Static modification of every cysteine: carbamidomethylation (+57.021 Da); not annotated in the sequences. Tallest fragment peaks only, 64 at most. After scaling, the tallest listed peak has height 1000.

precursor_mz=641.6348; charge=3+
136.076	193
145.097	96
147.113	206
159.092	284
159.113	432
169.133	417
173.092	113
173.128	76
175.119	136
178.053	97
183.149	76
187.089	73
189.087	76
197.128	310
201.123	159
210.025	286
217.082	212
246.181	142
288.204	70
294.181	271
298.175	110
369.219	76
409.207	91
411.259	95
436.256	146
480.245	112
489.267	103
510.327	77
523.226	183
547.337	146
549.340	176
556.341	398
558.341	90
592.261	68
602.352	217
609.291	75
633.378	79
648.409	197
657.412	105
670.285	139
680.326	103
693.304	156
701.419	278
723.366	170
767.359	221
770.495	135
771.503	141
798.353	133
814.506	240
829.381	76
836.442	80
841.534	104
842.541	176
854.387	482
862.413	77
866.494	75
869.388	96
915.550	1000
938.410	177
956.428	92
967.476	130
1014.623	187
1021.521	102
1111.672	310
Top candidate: DAHAQFQASLSSAEADFK (99%)
Mods: none | Formula: C83H123N23O30 | Observed mass: 1921.883 Da
Fragment annotation:
136.076	193 (?)
145.097	96 (?)
147.113	206 (y1)
159.092	284 (?)
159.113	432 (?)
169.133	417 (?)
173.092	113 (?)
173.128	76 (?)
175.119	136 (?)
178.053	97 (?)
183.149	76 (?)
187.089	73 (?)
189.087	76 (?)
197.128	310 (?)
201.123	159 (?)
210.025	286 (?)
217.082	212 (?)
246.181	142 (?)
288.204	70 (?)
294.181	271 (y2)
298.175	110 (?)
369.219	76 (?)
409.207	91 (y3)
411.259	95 (?)
436.256	146 (?)
480.245	112 (y4)
489.267	103 (?)
510.327	77 (?)
523.226	183 (b5)
547.337	146 (?)
549.340	176 (?)
556.341	398 (?)
558.341	90 (?)
592.261	68 (y5-NH3)
602.352	217 (?)
609.291	75 (y5)
633.378	79 (?)
648.409	197 (?)
657.412	105 (?)
670.285	139 (b6)
680.326	103 (y6)
693.304	156 (?)
701.419	278 (?)
723.366	170 (?)
767.359	221 (y7)
770.495	135 (?)
771.503	141 (?)
798.353	133 (b7)
814.506	240 (?)
829.381	76 (?)
836.442	80 (?)
841.534	104 (?)
842.541	176 (?)
854.387	482 (y8)
862.413	77 (?)
866.494	75 (?)
869.388	96 (b8)
915.550	1000 (?)
938.410	177 (b9-H2O)
956.428	92 (b9)
967.476	130 (y9)
1014.623	187 (?)
1021.521	102 (?)
1111.672	310 (?)
Further peaks fit a co-eluting peptide: ATPVTLVLQDVK, charge 2, m/z 642.38; its peaks: b2 173.092, y2 246.181, y4 489.267, y5 602.352, y6 701.419, y7 814.506, y8 915.550, y9 1014.623, y10 1111.672

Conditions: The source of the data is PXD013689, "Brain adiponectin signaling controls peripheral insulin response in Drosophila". Taxon: Drosophila melanogaster. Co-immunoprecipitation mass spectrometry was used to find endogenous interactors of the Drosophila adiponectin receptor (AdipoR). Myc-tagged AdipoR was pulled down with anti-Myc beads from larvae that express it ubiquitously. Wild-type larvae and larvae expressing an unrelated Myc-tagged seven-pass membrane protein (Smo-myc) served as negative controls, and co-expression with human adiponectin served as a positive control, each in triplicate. Anti-Myc µMACS immunoprecipitation from whole larval lysate, SDS elution, trypsin digestion, nanoLC-MS/MS on EASY-nLC 1000 with Q Exactive Plus; Mascot/Proline identification, spectral-count quantification with an edgeR negative-binomial test. Conditions of this sample: material: whole larvae lysate; extract: anti-Myc immunoprecipitation. For digestion, trypsin was used.